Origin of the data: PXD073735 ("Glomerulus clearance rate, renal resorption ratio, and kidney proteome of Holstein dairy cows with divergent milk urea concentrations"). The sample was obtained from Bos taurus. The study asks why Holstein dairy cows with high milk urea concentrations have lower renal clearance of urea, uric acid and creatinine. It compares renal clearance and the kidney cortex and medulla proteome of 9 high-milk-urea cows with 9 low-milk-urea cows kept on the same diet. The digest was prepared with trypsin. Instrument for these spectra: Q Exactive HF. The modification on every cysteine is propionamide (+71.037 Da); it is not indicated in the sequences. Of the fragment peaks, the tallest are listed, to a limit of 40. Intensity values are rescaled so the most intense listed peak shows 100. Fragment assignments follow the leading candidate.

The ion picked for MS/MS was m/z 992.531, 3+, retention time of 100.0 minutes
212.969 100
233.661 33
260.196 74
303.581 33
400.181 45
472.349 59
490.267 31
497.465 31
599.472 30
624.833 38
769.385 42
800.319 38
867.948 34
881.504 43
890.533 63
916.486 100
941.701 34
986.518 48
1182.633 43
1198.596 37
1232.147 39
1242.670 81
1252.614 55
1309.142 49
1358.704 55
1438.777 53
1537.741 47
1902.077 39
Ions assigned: 260.196 = y2 +IK; 472.349 = y4 +LV; 890.533 = y8; 769.385 = y14²⁺; 1182.633 = y21²⁺; 1232.147 = y22²⁺ +V; 916.486 = y25³⁺ +GNL; 400.181 = b4; 881.504 = b8; 1242.670 = b11 +PYT; 1438.777 = b13 +PV; 1252.614 = b23²⁺; 1309.142 = b24²⁺ +L; 1358.704 = b25²⁺ +V; 986.518 = precursor-H2O³⁺
Matches: {"IDGNLVIRPYTPVSSDDDKGFVDLVIK": 0.90}
Modified residues: none
Chemical formula: C134H215N33O43
Monoisotopic mass: 2974.5652 Da
Intensity explained: 62%
Backbone bonds with an ion: 11 of 26
From protein: NADH-cytochrome b5 reductase 3 (CYB5R3, P07514)
Measured neutral mass: 2974.571 Da
Residues the ladder does not order: I1-D2, G3-N4, I7-R8, P9-T11, P12-V13, S14-K19, G20-D23, I26-K27